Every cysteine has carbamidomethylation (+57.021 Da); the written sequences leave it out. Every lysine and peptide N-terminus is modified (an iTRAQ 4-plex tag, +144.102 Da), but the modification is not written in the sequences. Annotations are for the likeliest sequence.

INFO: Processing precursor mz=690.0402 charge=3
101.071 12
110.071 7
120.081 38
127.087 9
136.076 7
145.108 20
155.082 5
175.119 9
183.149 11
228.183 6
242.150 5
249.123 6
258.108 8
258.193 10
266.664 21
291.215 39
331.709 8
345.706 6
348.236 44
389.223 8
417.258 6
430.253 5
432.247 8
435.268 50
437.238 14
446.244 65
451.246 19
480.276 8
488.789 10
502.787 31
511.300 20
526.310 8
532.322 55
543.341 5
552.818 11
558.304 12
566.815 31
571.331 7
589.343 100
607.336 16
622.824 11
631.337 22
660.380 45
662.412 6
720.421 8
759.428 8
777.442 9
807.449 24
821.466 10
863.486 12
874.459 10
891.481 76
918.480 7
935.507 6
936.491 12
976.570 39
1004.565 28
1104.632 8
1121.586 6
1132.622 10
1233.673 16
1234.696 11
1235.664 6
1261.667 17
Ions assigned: y5 at 589.343, b6 at 891.481, b6^2+ at 446.244, y4 at 532.322, y3 at 435.268, y6 at 660.380, y2 at 348.236, y1 at 291.215, a7 at 976.570, imm F at 120.081, b8^2+ at 566.815, b7^2+ at 502.787, b7 at 1004.565, y7 at 807.449, b9^2+ at 631.337, y4^2+ at 266.664, intact tag at 145.108, b9 at 1261.667, a9 at 1233.673, b6-H2O^2+ at 437.238, a6 at 863.486, y8 at 936.491, b8-NH3^2+ at 558.304, imm Q at 101.071, b9-NH3^2+ at 622.824, b8 at 1132.622, b6-NH3 at 874.459, b5 at 777.442, internal GP-CO at 127.087, internal QE at 258.108, b5-H2O at 759.428, b5^2+ at 389.223, b3-NH3 at 526.310, a8 at 1104.632, y5-H2O at 571.331, y8-H2O at 918.480, y3-H2O at 417.258, b4^2+ at 345.706, b3 at 543.341, b2 at 430.253, internal GP at 155.082, internal LQ at 242.150
Rank 1: RELFSNLQEFAGPSGK
Match probability: 99%
Calculated mass: 2067.0993 Da; Mass error: -0.2 ppm; Explained intensity: 82%; Neutral mass: 2067.099 Da; Residues whose order the peaks leave open: R1-E2

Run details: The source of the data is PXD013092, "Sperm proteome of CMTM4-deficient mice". Organism: Mus musculus. The sample: material: sperm; itraq mix: Cmtm4 knockout and wild type. Protease for the digest: trypsin. Source instrument: Q Exactive.